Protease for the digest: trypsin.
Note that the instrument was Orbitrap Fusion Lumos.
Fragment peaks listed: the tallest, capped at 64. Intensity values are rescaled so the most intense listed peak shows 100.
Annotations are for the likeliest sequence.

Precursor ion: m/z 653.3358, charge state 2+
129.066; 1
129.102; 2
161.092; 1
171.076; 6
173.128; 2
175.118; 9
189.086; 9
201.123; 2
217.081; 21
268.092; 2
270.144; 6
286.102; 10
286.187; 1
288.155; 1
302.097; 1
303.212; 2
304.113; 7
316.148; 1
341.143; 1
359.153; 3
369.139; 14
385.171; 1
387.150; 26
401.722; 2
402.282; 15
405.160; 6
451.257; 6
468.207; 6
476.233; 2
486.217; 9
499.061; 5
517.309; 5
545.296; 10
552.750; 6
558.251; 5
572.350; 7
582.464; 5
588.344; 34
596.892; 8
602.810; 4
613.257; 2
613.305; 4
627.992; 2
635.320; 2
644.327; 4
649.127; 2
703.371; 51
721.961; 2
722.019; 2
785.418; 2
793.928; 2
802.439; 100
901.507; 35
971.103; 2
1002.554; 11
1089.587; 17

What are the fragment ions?
175.118  y1+ +R
303.212  y2+ +K
402.282  y3+ +V
517.309  y4+ +D
588.344  y5+ +A
703.371  y6+ +D
802.439  y7+ +V
401.722  y7++
901.507  y8+ +V
451.257  y8++
1002.554  y9+ +T
1089.587  y10+ +S
545.296  y10++
602.810  y11++ +D
217.081  b2+ +TD
304.113  b3+ +S
405.160  b4+ +T
286.187  y2-NH3+
785.418  y7-NH3+
286.102  b3-H2O+
387.150  b4-H2O+
486.217  b5-H2O+
189.086  a2+
644.327  precursor-H2O++
173.128  internal TV-CO
201.123  internal TV
270.144  internal STV-H2O
288.155  internal STV
302.097  internal DAD

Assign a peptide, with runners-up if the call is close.
TDSTVVDADVKR
Match confidence: firm, 99%
Alternative assignments: none

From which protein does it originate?
Threonine dehydratase (SS50377_22948, A0A9P8LW22), residues 211 to 222 (other genes whose proteins hold it: 2).

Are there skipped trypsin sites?
The peptide has 1, after K11.

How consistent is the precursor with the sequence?
The calculated m/z comes out at 653.3359, for an error of -0.1 ppm.